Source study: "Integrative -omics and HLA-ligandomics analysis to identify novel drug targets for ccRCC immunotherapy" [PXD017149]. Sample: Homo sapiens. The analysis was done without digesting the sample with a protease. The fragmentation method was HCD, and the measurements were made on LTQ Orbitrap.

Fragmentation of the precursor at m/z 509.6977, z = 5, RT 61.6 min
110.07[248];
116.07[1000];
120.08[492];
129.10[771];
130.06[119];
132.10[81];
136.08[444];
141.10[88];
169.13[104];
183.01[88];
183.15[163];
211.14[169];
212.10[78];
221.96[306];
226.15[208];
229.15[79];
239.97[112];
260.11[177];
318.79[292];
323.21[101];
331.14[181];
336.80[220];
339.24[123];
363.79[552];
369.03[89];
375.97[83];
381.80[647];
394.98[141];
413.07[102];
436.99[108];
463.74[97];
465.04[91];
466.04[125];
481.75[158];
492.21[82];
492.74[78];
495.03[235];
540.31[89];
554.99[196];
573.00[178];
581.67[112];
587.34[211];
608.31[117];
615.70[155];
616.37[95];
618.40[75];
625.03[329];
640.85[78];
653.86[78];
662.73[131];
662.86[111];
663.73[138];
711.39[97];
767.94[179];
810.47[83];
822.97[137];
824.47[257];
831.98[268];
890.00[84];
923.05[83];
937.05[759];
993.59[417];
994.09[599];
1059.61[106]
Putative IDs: {"LPKPPKPVSKMRMATPLLMQALP": "90%"}
PTMs: none
Theoretical neutral mass: 2543.4518 Da
Precursor error: +0.1 ppm
Share of listed intensity explained: 38%
Backbone bonds with an ion: 8 of 22
From protein: HLA class II histocompatibility antigen gamma chain (CD74, P04233)
Position in protein: 97-119
Observed mass: 2543.452 Da
Residues the ladder does not order: L1-P2, P4-T15, M19-A21
Peaks accounted for:
116.07	y1
183.15	a2
211.14	b2
229.15	y2
323.21	int. PKP
331.14	int. MQA
339.24	b3
554.99	b15^3
587.34	b16^3
625.03	b17^3
662.73	b18^3
662.86	y12-17^2
810.47	b22^3
822.97	b15-18^2
831.98	b15^2
937.05	b17^2
993.59	b18^2
994.09	b18^2 iso1